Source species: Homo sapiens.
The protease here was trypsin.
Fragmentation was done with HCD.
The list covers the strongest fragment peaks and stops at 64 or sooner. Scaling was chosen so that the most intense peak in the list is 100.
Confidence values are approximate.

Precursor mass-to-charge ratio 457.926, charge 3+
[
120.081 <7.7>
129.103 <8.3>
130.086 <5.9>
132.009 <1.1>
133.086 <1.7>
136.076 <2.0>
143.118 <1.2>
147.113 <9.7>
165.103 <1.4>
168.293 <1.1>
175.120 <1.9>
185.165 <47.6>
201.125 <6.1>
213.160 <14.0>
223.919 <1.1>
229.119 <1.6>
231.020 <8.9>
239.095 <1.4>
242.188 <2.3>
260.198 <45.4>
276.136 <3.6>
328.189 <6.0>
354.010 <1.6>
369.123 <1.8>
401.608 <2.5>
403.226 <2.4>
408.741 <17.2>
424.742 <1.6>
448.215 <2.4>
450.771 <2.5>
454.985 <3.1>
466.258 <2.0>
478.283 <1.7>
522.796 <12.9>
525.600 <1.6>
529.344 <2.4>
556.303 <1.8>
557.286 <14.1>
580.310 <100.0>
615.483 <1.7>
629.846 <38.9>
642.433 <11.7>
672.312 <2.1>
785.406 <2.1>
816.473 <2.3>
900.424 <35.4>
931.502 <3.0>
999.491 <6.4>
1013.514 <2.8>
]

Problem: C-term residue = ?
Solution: Lysine (K)

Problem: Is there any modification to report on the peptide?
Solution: No modification to report.

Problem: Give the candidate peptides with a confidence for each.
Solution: LVDLDWRVDIK
Probability correct: 99%

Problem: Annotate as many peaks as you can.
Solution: 129.103 [y1-H2O], 130.086 [y1-NH3], 147.113 [y1], 185.165 [a2], 201.125 [DL-CO internal], 213.160 [b2], 229.119 [DL internal], 242.188 [y2-H2O], 260.198 [y2], 328.189 [b3], 408.741 [y6^2], 466.258 [y7^2], 522.796 [y8^2], 556.303 [b5], 557.286 [DWRV internal], 580.310 [y9^2], 629.846 [y10^2], 816.473 [y6], 931.502 [y7]

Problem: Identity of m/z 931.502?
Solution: The ion observed at m/z 931.502 is y7. It represents the last 7 residues (DWRVDIK), charge 1+.

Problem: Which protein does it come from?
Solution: COMM domain-containing protein 9 (COMMD9, Q9P000), residues 123 to 133.